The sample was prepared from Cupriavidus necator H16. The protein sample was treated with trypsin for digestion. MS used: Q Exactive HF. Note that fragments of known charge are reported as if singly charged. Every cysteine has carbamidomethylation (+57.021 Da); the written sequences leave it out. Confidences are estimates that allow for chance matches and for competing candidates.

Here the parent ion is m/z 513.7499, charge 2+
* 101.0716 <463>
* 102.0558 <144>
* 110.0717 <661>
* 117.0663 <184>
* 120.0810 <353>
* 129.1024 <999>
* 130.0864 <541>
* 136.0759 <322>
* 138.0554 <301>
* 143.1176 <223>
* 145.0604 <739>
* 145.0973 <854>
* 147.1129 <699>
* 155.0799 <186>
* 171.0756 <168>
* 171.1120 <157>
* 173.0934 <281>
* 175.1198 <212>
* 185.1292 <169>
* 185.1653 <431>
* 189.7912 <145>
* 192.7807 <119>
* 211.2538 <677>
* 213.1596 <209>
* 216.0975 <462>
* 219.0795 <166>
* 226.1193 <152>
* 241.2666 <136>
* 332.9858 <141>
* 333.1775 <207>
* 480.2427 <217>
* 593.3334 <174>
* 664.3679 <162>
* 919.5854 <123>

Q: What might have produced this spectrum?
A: SGAM[+15.9949]ALFGEK - firm

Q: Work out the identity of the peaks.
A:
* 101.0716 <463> [unassigned]
* 102.0558 <144> [immonium E]
* 110.0717 <661> [unassigned]
* 117.0663 <184> [a(2)]
* 120.0810 <353> [immonium F]
* 129.1024 <999> [y(1)-H2O]
* 130.0864 <541> [y(1)-NH3]
* 136.0759 <322> [unassigned]
* 138.0554 <301> [unassigned]
* 143.1176 <223> [unassigned]
* 145.0604 <739> [b(2)]
* 145.0973 <854> [unassigned]
* 147.1129 <699> [y(1)]
* 155.0799 <186> [unassigned]
* 171.0756 <168> [unassigned]
* 171.1120 <157> [unassigned]
* 173.0934 <281> [unassigned]
* 175.1198 <212> [unassigned]
* 185.1292 <169> [unassigned]
* 185.1653 <431> [unassigned]
* 189.7912 <145> [unassigned]
* 192.7807 <119> [unassigned]
* 211.2538 <677> [unassigned]
* 213.1596 <209> [unassigned]
* 216.0975 <462> [b(3)]
* 219.0795 <166> [unassigned]
* 226.1193 <152> [unassigned]
* 241.2666 <136> [unassigned]
* 332.9858 <141> [unassigned]
* 333.1775 <207> [y(3)]
* 480.2427 <217> [y(4)]
* 593.3334 <174> [y(5)]
* 664.3679 <162> [y(6)]
* 919.5854 <123> [unassigned]